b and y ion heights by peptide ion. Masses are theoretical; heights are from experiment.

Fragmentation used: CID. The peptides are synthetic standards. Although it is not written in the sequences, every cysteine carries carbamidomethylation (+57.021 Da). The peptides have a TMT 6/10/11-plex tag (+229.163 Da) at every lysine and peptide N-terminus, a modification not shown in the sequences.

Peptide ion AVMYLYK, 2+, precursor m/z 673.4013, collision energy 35
[301.207,2800] "b1"
[376.276,10000] "y1"
[400.276,2700] "b2"
[408.247,200] "y4++"
[473.767,2100] "y5++"
[523.301,200] "y6++"
[531.316,2500] "b3"
[539.339,2800] "y2"
[652.423,4800] "y3"
[694.380,1600] "b4"
[807.464,1899] "b5"
[815.486,2400] "y4"
[946.527,3101] "y5"
[970.527,5801] "b6"
[1045.595,2500] "y6"

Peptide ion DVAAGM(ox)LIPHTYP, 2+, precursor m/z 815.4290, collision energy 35
[345.197,521] "b1"
[444.266,104] "b2"
[515.303,729] "b3"
[517.241,208] "y4"
[586.340,208] "b4"
[593.800,208] "y11++"
[614.293,3855] "y5"
[625.842,1875] "b10++"
[643.361,208] "b5"
[676.366,4375] "b11++"
[727.377,625] "y6"
[757.897,9585] "b12++"
[790.397,312] "b6"
[840.461,104] "y7"
[903.481,938] "b7"
[987.497,833] "y8"
[1016.565,10000] "b8"
[1044.518,208] "y9"
[1113.618,104] "b9"
[1115.555,104] "y10"
[1186.593,104] "y11"
[1250.677,208] "b10"

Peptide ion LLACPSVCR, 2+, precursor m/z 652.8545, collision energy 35
[335.150,400] "y2"
[343.254,6401] "b1"
[434.218,300] "y3"
[456.338,5601] "b2"
[521.250,300] "y4"
[527.375,4800] "b3"
[618.303,4600] "y5"
[687.406,5898] "b4"
[778.333,4199] "y6"
[784.459,100] "b5"
[849.371,7402] "y7"
[871.491,1600] "b6"
[962.455,10000] "y8"
[970.559,3201] "b7"
[1130.590,1801] "b8"

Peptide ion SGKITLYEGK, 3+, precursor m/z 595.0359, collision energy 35
[317.202,600] "b1"
[366.244,2100] "b3++"
[374.224,300] "b2"
[376.276,1000] "y1"
[422.786,3101] "b4++"
[433.297,6899] "y2"
[473.310,10000] "b5++"
[526.813,100] "y7++"
[529.852,7598] "b6++"
[562.340,5298] "y3"
[611.384,3401] "b7++"
[675.905,9702] "b8++"
[705.442,1000] "y8++"
[725.403,7500] "y4"
[733.953,1600] "y9++"
[838.487,1899] "y5"
[844.566,200] "b4"
[939.535,1700] "y6"
[945.613,200] "b5"
[1052.619,1000] "y7"
[1058.697,200] "b6"
[1350.803,200] "b8"

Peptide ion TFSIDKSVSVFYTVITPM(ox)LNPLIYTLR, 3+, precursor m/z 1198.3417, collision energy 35
[552.314,800] "y4"
[575.847,100] "b6++"
[619.363,200] "b7++"
[625.352,100] "y10++"
[665.398,200] "y5"
[668.897,400] "b8++"
[673.879,1000] "y11++"
[712.414,400] "b9++"
[724.403,300] "y12++"
[761.948,1300] "b10++"
[793.429,1100] "b5"
[830.479,200] "y14++"
[835.482,2200] "b11++"
[875.535,1400] "y7"
[917.014,3000] "b12++"
[962.534,200] "y16++"
[967.537,4500] "b13++"
[989.578,1100] "y8"
[1017.072,3401] "b14++"
[1073.614,6401] "b15++"
[1085.603,500] "y18++"
[1102.662,2400] "y9"
[1124.137,9199] "b16++"
[1150.687,200] "b6"
[1178.653,500] "y20++"
[1237.719,200] "b7"
[1246.182,200] "b18++"
[1249.697,300] "y10"
[1302.724,900] "b19++"
[1336.788,400] "b8"
[1346.750,10000] "y11"
[1359.745,800] "b20++"
[1400.798,500] "y22++"
[1423.820,300] "b9"
[1447.798,5801] "y12"
[1458.311,200] "y23++"
[1464.813,700] "b22++"
[1514.853,100] "y24++"
[1521.355,2100] "b23++"
[1558.369,100] "y25++"
[1560.882,4199] "y13"
[1602.887,900] "b24++"
[1631.904,200] "y26++"
[1653.411,400] "b25++"
[1659.950,700] "y14"
[1669.957,300] "b11"
[1709.953,500] "b26++"
[1760.998,800] "y15"
[1833.020,200] "b12"
[1924.061,400] "y16"
[1934.068,200] "b13"

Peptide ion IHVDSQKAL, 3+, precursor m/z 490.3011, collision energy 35
[240.660,741] "b2++"
[290.194,1111] "b3++"
[343.254,370] "b1"
[344.731,741] "y4++"
[347.708,10000] "b4++"
[388.247,741] "y5++"
[391.224,2593] "b5++"
[455.253,3334] "b6++"
[480.313,4444] "b2"
[560.397,4073] "y3"
[579.382,1111] "b3"
[633.882,741] "b7++"
[669.401,370] "b8++"
[688.456,1111] "y4"
[694.409,1111] "b4"
[775.488,1851] "y5"
[890.514,1111] "y6"

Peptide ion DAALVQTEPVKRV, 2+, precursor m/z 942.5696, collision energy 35
[345.197,1827] "b1"
[416.234,1398] "b2"
[487.271,2688] "b3"
[593.361,538] "y8++"
[600.355,4302] "b4"
[631.445,430] "y3"
[642.896,215] "y9++"
[699.424,3118] "b5"
[730.514,323] "y4"
[734.956,753] "y11++"
[770.475,10000] "y12++"
[805.980,753] "b11++"
[827.566,7959] "y5"
[884.030,5913] "b12++"
[928.530,323] "b7"
[956.609,1075] "y6"
[1057.657,5161] "y7"
[1185.715,3333] "y8"
[1253.694,107] "b10"
[1284.784,2473] "y9"
[1397.868,1183] "y10"
[1468.905,860] "y11"
[1539.942,1290] "y12"
[1610.952,215] "b11"